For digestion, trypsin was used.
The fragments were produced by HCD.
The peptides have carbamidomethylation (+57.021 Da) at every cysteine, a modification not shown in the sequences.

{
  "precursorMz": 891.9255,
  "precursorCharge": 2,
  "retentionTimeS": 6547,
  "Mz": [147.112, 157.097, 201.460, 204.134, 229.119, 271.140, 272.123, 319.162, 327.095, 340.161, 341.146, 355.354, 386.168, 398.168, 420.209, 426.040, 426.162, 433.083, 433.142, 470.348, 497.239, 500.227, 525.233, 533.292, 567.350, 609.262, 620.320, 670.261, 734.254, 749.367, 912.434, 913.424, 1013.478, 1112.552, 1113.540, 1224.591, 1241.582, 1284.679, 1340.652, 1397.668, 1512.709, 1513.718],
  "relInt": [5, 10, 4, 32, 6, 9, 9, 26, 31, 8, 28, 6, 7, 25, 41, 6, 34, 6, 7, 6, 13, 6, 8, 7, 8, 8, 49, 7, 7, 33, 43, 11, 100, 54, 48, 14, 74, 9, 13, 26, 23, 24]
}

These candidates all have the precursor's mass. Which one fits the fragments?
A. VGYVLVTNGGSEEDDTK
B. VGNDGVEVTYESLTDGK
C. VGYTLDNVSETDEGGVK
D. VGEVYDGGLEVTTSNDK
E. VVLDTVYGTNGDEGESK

The answer is B. Matched b and y ions: 2 for A, 17 for B, 2 for C, 3 for D and 2 for E.

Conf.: 0.99
Peak assignments: 147.112 -> y1 | 157.097 -> b2 | 204.134 -> y2 | 229.119 -> internal VE | 271.140 -> b3 | 272.123 -> internal DGV | 319.162 -> y3 | 386.168 -> b4 | 420.209 -> y4 | 426.162 -> b5-NH3 | 525.233 -> b6-NH3 | 533.292 -> y5 | 620.320 -> y6 | 749.367 -> y7 | 912.434 -> y8 | 1013.478 -> y9 | 1112.552 -> y10 | 1241.582 -> y11 | 1340.652 -> y12 | 1397.668 -> y13 | 1512.709 -> y14 | 1513.718 -> y14 M+1